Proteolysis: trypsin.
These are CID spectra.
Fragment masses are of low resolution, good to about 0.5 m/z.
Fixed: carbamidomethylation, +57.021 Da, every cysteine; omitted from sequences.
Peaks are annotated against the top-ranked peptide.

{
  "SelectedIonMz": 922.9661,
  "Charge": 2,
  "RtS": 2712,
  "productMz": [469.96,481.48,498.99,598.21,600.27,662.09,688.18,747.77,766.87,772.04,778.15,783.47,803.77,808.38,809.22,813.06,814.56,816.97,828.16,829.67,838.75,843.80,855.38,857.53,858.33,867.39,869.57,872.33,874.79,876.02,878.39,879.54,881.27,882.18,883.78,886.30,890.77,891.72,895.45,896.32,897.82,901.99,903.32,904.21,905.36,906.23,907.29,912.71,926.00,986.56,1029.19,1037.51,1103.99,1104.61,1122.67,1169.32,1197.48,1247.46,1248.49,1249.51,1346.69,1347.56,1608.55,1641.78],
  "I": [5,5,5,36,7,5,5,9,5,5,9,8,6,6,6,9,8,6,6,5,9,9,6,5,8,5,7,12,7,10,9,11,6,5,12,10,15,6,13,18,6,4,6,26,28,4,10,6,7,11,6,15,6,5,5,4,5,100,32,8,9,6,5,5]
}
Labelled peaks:
b6: 598.21
b9: 879.54
b11 or y11: 1037.51
y13: 1247.46
y13 M+1: 1248.49
y14: 1346.69
y14 M+1: 1347.56
b17: 1641.78
Best match: VDKGVVPLAGTDGETTTQG 0.80 or another sequence or form 0.20